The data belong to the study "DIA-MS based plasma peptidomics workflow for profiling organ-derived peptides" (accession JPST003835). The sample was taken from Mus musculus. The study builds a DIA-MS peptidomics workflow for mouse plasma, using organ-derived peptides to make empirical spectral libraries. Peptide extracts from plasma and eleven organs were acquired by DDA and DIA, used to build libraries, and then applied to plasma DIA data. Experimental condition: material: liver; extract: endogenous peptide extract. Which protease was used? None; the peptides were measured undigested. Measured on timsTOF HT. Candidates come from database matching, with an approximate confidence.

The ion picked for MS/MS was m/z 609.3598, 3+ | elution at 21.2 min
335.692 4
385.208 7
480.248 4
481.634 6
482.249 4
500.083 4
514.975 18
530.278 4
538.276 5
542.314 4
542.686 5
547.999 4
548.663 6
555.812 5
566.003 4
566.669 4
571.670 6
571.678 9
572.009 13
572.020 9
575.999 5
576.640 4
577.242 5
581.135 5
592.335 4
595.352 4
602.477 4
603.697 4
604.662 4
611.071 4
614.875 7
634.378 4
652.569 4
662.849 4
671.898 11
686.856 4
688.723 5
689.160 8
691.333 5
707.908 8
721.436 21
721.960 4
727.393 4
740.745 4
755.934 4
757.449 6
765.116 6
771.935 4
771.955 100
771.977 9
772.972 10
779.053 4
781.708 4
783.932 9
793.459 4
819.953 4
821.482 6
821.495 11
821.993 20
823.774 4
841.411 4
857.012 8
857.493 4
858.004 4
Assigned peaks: y11++ 614.875; y12++ +N 671.898; y13++ +V 721.436; y14++ +T 771.955; y14+++ 514.975; y15++ +V 821.495; y15+++ 547.999; y16++ +A 857.012; y16+++ 571.678; b4 385.208; b15++ 783.932; y16+++ M+1 572.009; y15++ M+1 821.993
Likeliest peptide: [Acetyl]-AAVTVNSAKRGLRAELK
P(correct): 90%
Molecular formula: C78H140N26O24
Monoisotopic mass: 1825.0534 Da
Intensity explained: 49%
Measured neutral mass: 1825.058 Da